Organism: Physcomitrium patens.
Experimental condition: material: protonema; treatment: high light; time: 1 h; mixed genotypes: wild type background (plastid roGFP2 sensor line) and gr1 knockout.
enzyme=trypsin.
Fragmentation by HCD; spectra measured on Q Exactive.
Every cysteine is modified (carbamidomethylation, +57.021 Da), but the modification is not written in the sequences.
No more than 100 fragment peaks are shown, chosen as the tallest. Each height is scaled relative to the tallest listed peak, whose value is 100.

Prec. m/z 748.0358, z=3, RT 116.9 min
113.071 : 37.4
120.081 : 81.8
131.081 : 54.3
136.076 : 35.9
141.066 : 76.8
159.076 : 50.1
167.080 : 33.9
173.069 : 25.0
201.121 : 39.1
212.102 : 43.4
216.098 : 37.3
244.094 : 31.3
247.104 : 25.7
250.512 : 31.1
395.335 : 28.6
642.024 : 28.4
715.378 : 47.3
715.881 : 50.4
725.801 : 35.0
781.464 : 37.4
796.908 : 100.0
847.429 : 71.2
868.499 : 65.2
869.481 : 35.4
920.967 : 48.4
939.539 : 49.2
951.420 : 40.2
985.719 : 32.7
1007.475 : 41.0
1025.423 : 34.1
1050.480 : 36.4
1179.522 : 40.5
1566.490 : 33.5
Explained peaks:
796.91: y16++
120.08: imm F
141.07: b2-H2O
847.43: y17++
868.50: y9
131.08: a2
715.88: y15++ isotope
159.08: b2
939.54: y10
920.97: y18++
715.38: y15++
212.10: b3-H2O
781.46: y8
216.10: int. TN
136.08: imm Y
244.09: int. AGD
Proposed sequence: GTAGDFTYGTNFAASGGPARPVK
Chance of being right: 0.90
Molecular formula: C99H148N28O32 | Precursor mass error: +1.8 ppm | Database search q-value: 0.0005 | From protein: GDSL-like lipase (gdslll, Q4A3V3) | Organism: Physcomitrium patens | Order not fixed by the main ion series: G1-T2, A3-D5, G9-A13, G16-K23